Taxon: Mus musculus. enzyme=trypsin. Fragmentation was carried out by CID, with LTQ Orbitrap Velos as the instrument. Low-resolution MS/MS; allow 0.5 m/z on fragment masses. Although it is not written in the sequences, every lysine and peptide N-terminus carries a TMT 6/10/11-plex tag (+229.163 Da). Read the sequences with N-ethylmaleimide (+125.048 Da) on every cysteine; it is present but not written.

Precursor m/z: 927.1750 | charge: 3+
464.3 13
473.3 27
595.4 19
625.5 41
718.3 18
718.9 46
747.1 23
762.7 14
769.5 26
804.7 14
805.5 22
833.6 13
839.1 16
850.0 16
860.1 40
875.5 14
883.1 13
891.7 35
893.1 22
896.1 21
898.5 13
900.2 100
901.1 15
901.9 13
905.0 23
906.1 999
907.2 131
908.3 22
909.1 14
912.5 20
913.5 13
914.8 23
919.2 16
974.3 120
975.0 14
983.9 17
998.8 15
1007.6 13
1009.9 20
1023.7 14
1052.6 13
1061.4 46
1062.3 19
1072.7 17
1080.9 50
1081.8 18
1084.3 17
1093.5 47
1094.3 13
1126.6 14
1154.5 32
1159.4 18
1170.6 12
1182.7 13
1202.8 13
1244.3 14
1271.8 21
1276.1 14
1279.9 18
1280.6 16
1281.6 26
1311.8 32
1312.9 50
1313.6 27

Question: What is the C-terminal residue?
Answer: Lysine, symbol K.

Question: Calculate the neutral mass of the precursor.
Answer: First m/z − 1.00728, then × 3: 2778.503 Da.

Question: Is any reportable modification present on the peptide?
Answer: Yes. On the peptide: oxidation on M17.

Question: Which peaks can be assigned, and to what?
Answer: y2 (473.3), b7^2+ (625.5), b10^2+ (747.1), b12^2+ (860.1), b14^2+ (974.3), b16^2+ (1080.9)

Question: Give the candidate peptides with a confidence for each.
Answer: FSMPSLKGEGPELDVNM[Oxidation]PK
How sure: near certain
Next best: none in contention

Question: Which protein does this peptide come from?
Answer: AHNAK nucleoprotein (Ahnak, E9Q616), residues 1005 to 1023.

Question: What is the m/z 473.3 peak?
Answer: m/z 473.3 is identified as y2, representing the last 2 residues (PK), charge 1+.

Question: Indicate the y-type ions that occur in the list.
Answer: y2.

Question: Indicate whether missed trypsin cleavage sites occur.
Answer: The peptide has 1, after K7.